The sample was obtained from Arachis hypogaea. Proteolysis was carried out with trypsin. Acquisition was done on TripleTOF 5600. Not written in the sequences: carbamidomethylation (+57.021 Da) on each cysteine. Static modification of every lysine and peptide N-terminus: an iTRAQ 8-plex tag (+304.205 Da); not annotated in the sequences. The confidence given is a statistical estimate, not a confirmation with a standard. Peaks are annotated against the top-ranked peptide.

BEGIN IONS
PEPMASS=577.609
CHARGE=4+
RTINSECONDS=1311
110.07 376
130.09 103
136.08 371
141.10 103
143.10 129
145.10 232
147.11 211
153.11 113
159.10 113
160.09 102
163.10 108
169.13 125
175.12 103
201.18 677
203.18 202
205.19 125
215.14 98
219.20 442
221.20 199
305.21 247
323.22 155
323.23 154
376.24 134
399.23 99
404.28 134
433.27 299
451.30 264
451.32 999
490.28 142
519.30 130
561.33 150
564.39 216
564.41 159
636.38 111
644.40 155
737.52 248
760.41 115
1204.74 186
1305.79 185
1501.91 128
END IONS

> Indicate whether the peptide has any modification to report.
None to report.

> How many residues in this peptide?
The peptide is 12 residues long.

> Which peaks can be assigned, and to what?
y1 (451.32), y2 (564.39), b6-H2O²⁺ (644.40), b1 (737.52), b5 (1204.74), b6 (1305.79), b8 (1501.91)

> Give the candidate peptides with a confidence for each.
KPELQTPVEILK, 99%

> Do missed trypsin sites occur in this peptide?
Zero missed sites.

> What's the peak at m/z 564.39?
m/z 564.39 is y2: the last 2 residues (LK), charge 1+.

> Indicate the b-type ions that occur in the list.
b1, b5, b6 and b8.